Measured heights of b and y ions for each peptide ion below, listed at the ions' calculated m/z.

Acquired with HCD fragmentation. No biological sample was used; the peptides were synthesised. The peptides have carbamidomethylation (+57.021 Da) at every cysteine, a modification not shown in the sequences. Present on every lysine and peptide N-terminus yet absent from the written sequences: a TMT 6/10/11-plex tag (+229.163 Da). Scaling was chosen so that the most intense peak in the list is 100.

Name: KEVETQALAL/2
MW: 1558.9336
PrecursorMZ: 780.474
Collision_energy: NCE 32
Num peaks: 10
132.102 1 y1
203.139 4 y2
523.318 4 b5++
587.348 41 b6++
622.866 100 b7++
679.408 57 b8++
714.927 28 b9++
944.582 1 b4
1173.688 1 b6
1244.725 2 b7

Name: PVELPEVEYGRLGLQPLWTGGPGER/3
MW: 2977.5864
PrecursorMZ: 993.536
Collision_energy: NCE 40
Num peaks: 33
175.119 48 y1
304.162 3 y2
426.291 26 b2
458.236 13 y4
515.257 13 y5
555.334 100 b3
572.279 20 y6
668.418 58 b4
673.326 22 y7
749.909 5 b11++
818.950 3 y15++
859.406 21 y8
891.504 9 b14++
894.513 35 b6
928.992 28 y17++
955.533 15 b15++
972.490 9 y9
1043.047 18 y19++
1060.601 7 b17++
1069.542 51 y10
1107.569 4 y20++
1122.624 21 b8
1153.641 5 b18++
1156.095 35 y21++
1197.601 16 y11
1212.637 27 y22++
1277.158 13 y23++
1285.688 6 b9
1310.685 6 y12
1326.693 5 y24++
1342.709 4 b10
1367.707 16 y13
1480.791 12 y14

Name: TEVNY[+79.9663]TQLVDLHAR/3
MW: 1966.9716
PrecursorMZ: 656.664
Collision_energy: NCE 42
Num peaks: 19
175.119 45 y1
192.111 5 y3++
246.156 19 y2
248.653 2 y4++
306.167 2 y5++
331.218 14 b1
383.215 19 y3
460.260 80 b2
496.299 65 y4
559.329 52 b3
611.326 47 y5
673.372 100 b4
710.394 48 y6
823.478 26 y7
916.401 16 b5
951.537 9 y8
1017.449 6 b6
1052.585 3 y9
1145.508 5 b7

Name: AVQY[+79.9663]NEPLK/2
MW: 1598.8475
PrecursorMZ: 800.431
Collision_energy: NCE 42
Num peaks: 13
301.207 100 b1
376.276 60 y1
400.276 48 b2
489.360 6 y2
528.334 27 b3
586.413 47 y3
715.455 4 y4
771.364 6 b4
829.498 4 y5
885.407 8 b5
1014.450 8 b6
1072.528 1 y6
1111.502 1 b7

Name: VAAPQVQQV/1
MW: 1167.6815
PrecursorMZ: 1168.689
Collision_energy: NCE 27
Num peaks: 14
246.145 3 y2
329.239 17 b1
374.203 6 y3
400.276 27 b2
471.313 100 b3
473.272 5 y4
568.366 5 b4
696.424 36 b5
698.383 91 y6
769.420 19 y7
795.493 64 b6
840.457 11 y8
923.551 51 b7
1051.610 34 b8

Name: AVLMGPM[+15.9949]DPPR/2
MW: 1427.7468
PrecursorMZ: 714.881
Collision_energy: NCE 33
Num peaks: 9
175.119 12 y1
272.172 1 y2
301.207 6 b1
369.224 100 y3
400.276 9 b2
513.360 10 b3
644.400 8 b4
701.422 5 b5
1060.537 9 b8

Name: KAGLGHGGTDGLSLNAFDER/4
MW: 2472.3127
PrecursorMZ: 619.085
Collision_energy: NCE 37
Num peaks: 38
175.119 23 y1
294.218 3 b1++
304.162 76 y2
329.736 1 b2++
341.555 17 b6+++
358.247 3 b3++
360.562 17 b7+++
379.570 22 b8+++
413.252 10 b9+++
414.789 6 b4++
419.188 10 y3
443.300 38 b5++
451.594 69 b10+++
470.602 100 b11+++
508.296 11 b12+++
511.829 37 b6++
537.307 20 b13+++
540.340 18 b7++
566.257 23 y4
568.851 14 b8++
575.002 2 b14+++
587.428 2 b1
613.016 2 b15+++
619.375 67 b9++
636.695 2 b16+++
637.294 30 y5
676.888 33 b10++
705.399 57 b11++
751.337 57 y6
761.941 13 b12++
805.457 9 b13++
828.571 2 b4
864.421 19 y7
885.592 4 b5
951.453 31 y8
1064.537 3 y9
1121.559 5 y10
1236.585 2 y11

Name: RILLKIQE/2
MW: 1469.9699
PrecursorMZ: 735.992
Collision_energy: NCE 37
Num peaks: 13
148.060 3 y1
276.119 4 y2
386.271 78 b1
499.355 9 b2
541.894 100 b5++
598.436 71 b6++
612.439 15 b3
662.466 82 b7++
725.523 28 b4
746.461 36 y4
859.545 25 y5
972.629 26 y6
1085.713 44 y7

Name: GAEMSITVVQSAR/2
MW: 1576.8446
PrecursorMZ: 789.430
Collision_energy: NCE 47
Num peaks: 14
175.119 100 y1
246.156 19 y2
287.192 47 b1
333.188 11 y3
358.229 47 b2
461.247 9 y4
487.271 74 b3
560.315 12 y5
618.312 62 b4
659.383 6 y6
705.344 94 b5
760.431 6 y7
818.428 29 b6
919.476 26 b7

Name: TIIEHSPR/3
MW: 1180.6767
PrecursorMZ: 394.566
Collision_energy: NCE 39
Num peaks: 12
175.119 33 y1
248.635 18 y4++
272.172 27 y2
331.218 71 b1
359.204 48 y3
412.247 3 b5++
444.302 100 b2
496.263 32 y4
557.386 28 b3
625.305 14 y5
686.429 14 b4
738.389 3 y6

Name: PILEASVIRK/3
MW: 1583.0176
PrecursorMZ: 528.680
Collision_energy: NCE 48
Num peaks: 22
266.692 2 y2++
323.234 3 y3++
327.223 6 b1
372.768 3 y4++
376.276 100 y1
416.284 2 y5++
440.307 84 b2
451.803 22 y6++
532.377 5 y2
553.391 53 b3
572.866 11 y8++
645.461 4 y3
682.434 51 b4
744.529 3 y4
753.471 26 b5
831.561 6 y5
840.503 20 b6
902.598 13 y6
939.571 3 b7
1031.641 14 y7
1144.725 14 y8
1257.809 5 y9

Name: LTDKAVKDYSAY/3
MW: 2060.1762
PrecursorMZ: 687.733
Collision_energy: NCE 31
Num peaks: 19
182.081 6 y1
253.118 4 y2
343.254 16 b1
444.302 4 b2
458.797 10 b4++
494.316 12 b5++
543.850 16 b6++
559.329 67 b3
722.479 4 b7++
751.935 100 y9++
779.992 10 b8++
809.448 12 y10++
859.972 39 y11++
861.524 8 b9++
905.040 6 b10++
940.558 4 b11++
975.498 14 y6
1074.567 8 y7
1145.604 8 y8